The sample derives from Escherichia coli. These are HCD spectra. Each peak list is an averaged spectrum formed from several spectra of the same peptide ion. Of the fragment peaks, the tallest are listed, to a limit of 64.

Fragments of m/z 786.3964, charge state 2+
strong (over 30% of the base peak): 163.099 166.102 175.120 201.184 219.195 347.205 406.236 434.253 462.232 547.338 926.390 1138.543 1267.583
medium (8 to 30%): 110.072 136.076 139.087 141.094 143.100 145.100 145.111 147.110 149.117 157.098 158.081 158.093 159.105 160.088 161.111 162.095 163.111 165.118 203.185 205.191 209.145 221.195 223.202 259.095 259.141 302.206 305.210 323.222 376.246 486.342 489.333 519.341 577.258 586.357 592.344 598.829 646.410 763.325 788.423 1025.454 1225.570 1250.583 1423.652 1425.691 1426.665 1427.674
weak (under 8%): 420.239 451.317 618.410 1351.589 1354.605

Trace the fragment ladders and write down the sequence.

The precursor, m/z 786.3964 with charge state 2+, has neutral mass 1570.778 Da.

Take water plus a proton (19.018) as the start and read the y series from the C-terminus:
y1 175.120: +156.102 = R
y3 347.205: +172.085 = a gap, perhaps A + T
y4 462.232: +115.027 = D
y5 577.258: +115.026 = D
y 763.325: +186.067 = a gap, perhaps W, or A + D, or E + G
y 926.390: +163.065 = Y
y 1025.454: +99.064 = V
y 1138.543: +113.089 = L/I
Gap between the last y ion and the whole peptide (MH+): 433.24 = E with the terminal +304.21

Reading from the N-terminal end, the b series starts at a proton (1.007):
b1 434.253: +433.246 = E with the terminal +304.21
b2 547.338: +113.085 = L/I
b3 646.410: +99.072 = V

Result: (+304.21)-ELVY{186.067}DD{172.085}R, incomplete where a mass is shown. Any L could be I.

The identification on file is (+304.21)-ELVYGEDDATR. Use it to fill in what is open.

Gap 186.067 -> GE (186.064)
Gap 172.085 -> AT (172.085)
Peptide mass: 1570.778 Da (calculated).

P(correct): 99%
Peak annotations: Y immonium at 136.08 | y1-NH3+ at 158.09 | y1+ at 175.12 | y2-NH3+ at 259.14 | whole tag at 305.21 | y3+ at 347.21 | b1+ at 434.25 | y4+ at 462.23 | a2+ at 519.34 | b2+ at 547.34 | y5+ at 577.26 | a3+ at 618.41 | b3+ at 646.41 | y7+ at 763.33 | y8+ at 926.39 | y9+ at 1025.45 | y10+ at 1138.54